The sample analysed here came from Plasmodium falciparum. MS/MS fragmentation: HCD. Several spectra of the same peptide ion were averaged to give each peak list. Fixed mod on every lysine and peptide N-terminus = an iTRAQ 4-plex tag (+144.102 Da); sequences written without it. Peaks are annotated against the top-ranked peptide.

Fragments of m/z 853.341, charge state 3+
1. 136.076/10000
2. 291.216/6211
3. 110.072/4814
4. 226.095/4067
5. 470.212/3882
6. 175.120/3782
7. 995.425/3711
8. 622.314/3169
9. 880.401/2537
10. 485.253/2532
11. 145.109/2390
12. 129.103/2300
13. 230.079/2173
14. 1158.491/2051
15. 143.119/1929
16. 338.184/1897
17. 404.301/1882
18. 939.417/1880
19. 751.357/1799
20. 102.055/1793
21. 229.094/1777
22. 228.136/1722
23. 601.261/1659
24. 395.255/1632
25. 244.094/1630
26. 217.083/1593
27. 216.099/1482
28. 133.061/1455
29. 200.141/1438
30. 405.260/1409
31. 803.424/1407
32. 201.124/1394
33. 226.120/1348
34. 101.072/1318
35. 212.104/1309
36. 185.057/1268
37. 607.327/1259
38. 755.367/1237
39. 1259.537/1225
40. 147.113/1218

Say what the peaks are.
ion	m/z
y(1) +R	175.120
y(2) +Y	338.184
y(3) +F	485.253
y(4) +H	622.314
y(5) +E	751.357
y(6) +E	880.401
y(7) +D	995.425
y(8) +Y	1158.491
y(9) +T	1259.537
b(2) +LH	395.255
b(5) +MND	755.367
b(7)-98	939.417
b(7)-98^2	470.212
b(9)-98^2	601.261
DT internal	217.083
ND internal	230.079
imm(E)	102.055
imm(H)	110.072
imm(Y)	136.076
tag ion	145.109

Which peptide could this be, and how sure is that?
1) LHMNDS[Phospho]DFDTYDEEHFYR - near certain, 99%

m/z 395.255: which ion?
m/z 395.255 is b(2): the first 2 residues (LH), charge 1+.

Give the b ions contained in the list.
b2 and b5.

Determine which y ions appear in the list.
y1, y2, y3, y4, y5, y6, y7, y8 and y9.